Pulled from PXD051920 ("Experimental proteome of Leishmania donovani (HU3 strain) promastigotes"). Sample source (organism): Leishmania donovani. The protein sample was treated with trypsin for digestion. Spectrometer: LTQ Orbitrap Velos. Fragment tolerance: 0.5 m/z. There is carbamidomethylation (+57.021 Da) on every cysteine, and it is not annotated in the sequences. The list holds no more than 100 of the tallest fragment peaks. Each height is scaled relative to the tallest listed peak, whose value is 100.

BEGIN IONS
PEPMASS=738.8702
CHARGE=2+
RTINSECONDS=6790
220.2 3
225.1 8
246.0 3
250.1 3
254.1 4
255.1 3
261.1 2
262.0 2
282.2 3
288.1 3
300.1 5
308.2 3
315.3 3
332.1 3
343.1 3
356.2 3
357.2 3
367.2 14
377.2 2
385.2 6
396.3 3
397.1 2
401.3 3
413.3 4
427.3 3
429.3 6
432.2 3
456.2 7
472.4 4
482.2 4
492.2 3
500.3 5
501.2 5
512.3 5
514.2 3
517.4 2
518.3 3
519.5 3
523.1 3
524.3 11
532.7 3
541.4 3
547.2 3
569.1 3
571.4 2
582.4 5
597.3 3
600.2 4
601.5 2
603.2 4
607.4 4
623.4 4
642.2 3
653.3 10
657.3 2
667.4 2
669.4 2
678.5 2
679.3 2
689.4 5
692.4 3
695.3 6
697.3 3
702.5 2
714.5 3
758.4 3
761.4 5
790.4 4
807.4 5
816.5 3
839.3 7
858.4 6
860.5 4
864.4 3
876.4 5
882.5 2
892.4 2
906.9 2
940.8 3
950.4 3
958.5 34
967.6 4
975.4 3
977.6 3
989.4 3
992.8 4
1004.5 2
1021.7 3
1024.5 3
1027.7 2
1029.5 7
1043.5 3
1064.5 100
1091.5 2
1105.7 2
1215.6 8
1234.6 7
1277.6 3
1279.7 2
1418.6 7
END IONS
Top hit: ELGLPQDAEYVDK (99%)
Formula: C65H101N15O24
Cleavages seen: 7 of 12
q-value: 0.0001
Precursor neutral mass: 1475.726 Da
Order not fixed by the main ion series: E1-L2, P5-Q6, D7-A8, Y10-V11, D12-K13
Annotated peaks: [(225.1, "b2-H2O"), (282.2, "b3-H2O"), (300.1, "b3"), (385.2, "a4"), (413.3, "b4"), (482.2, "a5"), (492.2, "b5-H2O"), (524.3, "y4"), (653.3, "y5"), (807.4, "b8-NH3"), (839.3, "y7"), (950.4, "y8-NH3"), (1064.5, "y9"), (1215.6, "b11"), (1234.6, "y11")]